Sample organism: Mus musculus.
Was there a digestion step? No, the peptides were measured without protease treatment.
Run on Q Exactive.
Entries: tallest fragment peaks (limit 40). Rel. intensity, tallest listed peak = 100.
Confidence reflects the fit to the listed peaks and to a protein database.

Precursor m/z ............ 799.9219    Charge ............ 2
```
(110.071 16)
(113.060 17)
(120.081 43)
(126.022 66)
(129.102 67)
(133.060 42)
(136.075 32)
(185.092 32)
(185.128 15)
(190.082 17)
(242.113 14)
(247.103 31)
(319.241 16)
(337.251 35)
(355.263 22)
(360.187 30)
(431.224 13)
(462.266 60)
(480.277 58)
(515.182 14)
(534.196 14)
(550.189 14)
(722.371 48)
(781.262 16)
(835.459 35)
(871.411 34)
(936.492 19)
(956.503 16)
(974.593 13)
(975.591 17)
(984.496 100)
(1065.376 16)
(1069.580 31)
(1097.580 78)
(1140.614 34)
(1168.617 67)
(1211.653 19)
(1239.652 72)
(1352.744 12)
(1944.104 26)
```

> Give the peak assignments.
y(1)+ +N = 133.06, y(2)+ +G = 190.08, y(3)+ +G = 247.10, y(4)+ +L = 360.19, y(5)+ +A = 431.22, b(7)+ = 871.41, b(8)+ +L = 984.50, b(9)+ +L = 1097.58, b(10)+ +A = 1168.62, b(11)+ +A = 1239.65, b(12)+ +L = 1352.74, a(8)+ = 956.50, a(9)+ = 1069.58, a(10)+ = 1140.61, a(11)+ = 1211.65, Imm-Y = 136.08

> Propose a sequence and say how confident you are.
MRYVASYLLAALGGN (prob. 0.99)

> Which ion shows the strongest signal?
The ion observed at m/z 984.496 is b(8)+. It represents the first 8 residues (MRYVASYL), charge 1+.

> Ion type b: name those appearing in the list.
b7, b8, b9, b10, b11 and b12.

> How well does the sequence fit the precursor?
Taking 799.9216 as the calculated m/z, the error equals +0.4 ppm.

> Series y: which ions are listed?
y1, y2, y3, y4 and y5.